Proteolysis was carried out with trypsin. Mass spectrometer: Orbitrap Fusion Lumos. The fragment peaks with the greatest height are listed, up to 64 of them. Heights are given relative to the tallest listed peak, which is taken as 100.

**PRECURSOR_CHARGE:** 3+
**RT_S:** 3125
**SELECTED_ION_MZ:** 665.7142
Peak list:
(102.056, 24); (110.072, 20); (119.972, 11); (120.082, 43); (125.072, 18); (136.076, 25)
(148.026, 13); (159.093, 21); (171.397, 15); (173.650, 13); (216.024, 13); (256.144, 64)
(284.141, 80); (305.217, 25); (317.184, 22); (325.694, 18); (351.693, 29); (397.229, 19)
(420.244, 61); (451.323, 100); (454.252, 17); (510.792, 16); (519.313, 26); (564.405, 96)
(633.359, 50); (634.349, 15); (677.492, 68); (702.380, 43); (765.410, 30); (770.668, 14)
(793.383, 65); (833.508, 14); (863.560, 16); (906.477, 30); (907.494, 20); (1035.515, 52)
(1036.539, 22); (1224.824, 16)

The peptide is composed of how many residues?
A total of 11 residues.

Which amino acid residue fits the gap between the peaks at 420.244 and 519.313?
Observed difference: 99.069. Matching residue: valine (V). Residue mass: 99.068.

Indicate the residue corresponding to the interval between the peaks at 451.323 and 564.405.
Taking the difference yields 113.082, in agreement with leucine or isoleucine (L/I), residue mass 113.084.

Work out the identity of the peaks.
451.323 = y1 +K(+304.21) | 564.405 = y2 +I | 677.492 = y3 +L | 863.560 = y4 +W | 420.244 = b1 +(+304.21)-D | 519.313 = b2 +V | 633.359 = b3 +N | 793.383 = b4 +C(+57.02) | 906.477 = b5 +L | 1035.515 = b6 +E | 256.144 = int PW-CO | 284.141 = int PW | 397.229 = int PWL | 102.056 = immonium E | 159.093 = immonium W | 305.217 = tag ion

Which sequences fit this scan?
(+304.21)-DVNC(+57.02)LEPWLIK(+304.21)
Estimated confidence: 99%

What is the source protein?
3'-5' RNA helicase YTHDC2 (Ythdc2, B2RR83), residues 472 to 482.

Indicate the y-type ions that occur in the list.
y1, y2, y3 and y4.